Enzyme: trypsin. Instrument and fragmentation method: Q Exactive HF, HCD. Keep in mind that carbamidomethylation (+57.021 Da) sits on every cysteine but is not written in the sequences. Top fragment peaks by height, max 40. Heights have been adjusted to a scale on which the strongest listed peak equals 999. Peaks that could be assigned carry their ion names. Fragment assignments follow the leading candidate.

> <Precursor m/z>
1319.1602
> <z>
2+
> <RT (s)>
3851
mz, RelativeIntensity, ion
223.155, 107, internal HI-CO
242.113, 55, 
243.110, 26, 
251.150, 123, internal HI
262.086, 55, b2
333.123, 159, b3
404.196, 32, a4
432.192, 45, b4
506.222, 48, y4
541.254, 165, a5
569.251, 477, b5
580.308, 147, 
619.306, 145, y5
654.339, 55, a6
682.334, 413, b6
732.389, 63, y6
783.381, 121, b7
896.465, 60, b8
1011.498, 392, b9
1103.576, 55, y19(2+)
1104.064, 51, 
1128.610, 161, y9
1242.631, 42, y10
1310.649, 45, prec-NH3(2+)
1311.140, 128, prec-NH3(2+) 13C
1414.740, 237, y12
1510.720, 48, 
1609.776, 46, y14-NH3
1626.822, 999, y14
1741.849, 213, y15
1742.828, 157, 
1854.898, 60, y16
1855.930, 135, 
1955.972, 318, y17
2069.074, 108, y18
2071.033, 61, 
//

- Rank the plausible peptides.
  TCAVHITLDPDTANPWLILSEDR
Confidence: firm, 99%

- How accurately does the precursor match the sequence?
  Theoretical m/z 1319.1525; mass error +5.8 ppm.